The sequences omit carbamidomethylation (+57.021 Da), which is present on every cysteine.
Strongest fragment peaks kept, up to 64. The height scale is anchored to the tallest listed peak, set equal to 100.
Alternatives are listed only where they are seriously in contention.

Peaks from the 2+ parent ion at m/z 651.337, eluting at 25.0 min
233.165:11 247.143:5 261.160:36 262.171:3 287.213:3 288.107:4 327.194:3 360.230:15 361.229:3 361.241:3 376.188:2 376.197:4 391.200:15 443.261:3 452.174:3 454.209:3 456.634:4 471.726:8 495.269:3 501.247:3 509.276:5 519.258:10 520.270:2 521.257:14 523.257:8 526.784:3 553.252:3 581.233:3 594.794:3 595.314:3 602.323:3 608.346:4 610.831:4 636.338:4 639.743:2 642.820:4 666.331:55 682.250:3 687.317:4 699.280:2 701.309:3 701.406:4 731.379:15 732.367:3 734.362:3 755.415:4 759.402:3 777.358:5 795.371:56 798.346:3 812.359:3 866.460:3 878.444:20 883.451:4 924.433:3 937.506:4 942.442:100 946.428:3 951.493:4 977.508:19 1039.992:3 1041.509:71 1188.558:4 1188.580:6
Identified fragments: 391.200 (y3); 519.258 (y4); 666.331 (y5); 795.371 (y6); 942.442 (y7); 471.726 (y7 2+); 1041.509 (y8); 521.257 (y8 2+); 1188.580 (y9); 594.794 (y9 2+); 261.160 (b2); 360.230 (b3); 636.338 (b5); 501.247 (y4-H2O); 777.358 (y6-H2O); 878.444 (y7-CH4SO); 924.433 (y7-H2O); 977.508 (y8-CH4SO); 233.165 (a2); 608.346 (a5); 642.820 (precursor-NH3 2+); 247.143 (internal-FV); 376.188 (internal-VFE); 523.257 (internal-FVFE)
Call: IFVFEFQM(ox)PK 98%
Modifications: oxidation on M8
Calculated monoisotopic mass: 1300.6526 Da
Explained intensity: 77%
Bonds covered: 7 of 9
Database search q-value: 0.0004
Observed mass: 1300.659 Da

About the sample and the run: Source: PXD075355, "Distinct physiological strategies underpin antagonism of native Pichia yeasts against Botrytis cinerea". Organisms in this study: Pichia kudriavzevii and Pichia kluyveri. Sample details: material: cells from culture; treatment: mono-culture. The digest was prepared with trypsin. MS instrument: timsTOF Pro.